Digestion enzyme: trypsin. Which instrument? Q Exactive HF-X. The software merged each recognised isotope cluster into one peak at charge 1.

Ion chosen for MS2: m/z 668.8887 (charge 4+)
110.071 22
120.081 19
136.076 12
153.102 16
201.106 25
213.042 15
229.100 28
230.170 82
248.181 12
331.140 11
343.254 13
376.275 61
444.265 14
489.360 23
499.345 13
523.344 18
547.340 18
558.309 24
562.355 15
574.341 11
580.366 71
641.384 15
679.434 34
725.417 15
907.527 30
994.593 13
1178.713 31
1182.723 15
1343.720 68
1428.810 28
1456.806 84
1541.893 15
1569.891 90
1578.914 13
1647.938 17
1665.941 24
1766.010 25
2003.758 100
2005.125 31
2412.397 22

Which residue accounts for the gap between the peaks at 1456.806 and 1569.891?
Delta = 113.085; match: leucine or isoleucine (L/I) (residue mass 113.084).

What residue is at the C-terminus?
The residue is lysine (K).

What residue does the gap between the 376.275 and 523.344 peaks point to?
They sit 147.069 apart, and that matches phenylalanine (F) (residue mass 147.068).

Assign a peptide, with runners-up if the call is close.
[TMT6plex]-VDNPDSEK[TMT6plex]LIPVPMVGFK[TMT6plex]
Confidence: 99%

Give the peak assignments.
120.081 imm. F | 201.106 int(PM-CO) | 229.100 int(PM) | 230.170 cleaved tag | 376.275 y1 | 444.265 b2 | 523.344 y2 | 558.309 b3 | 562.355 y3-H2O | 574.341 int(SEK[TMT6plex]) | 580.366 y3 | 679.434 y4 | 907.527 y6 | 1343.720 b8 | 1428.810 a9 | 1456.806 b9 | 1541.893 a10 | 1569.891 b10 | 1766.010 b12

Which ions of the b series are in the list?
b2, b3, b8, b9, b10 and b12.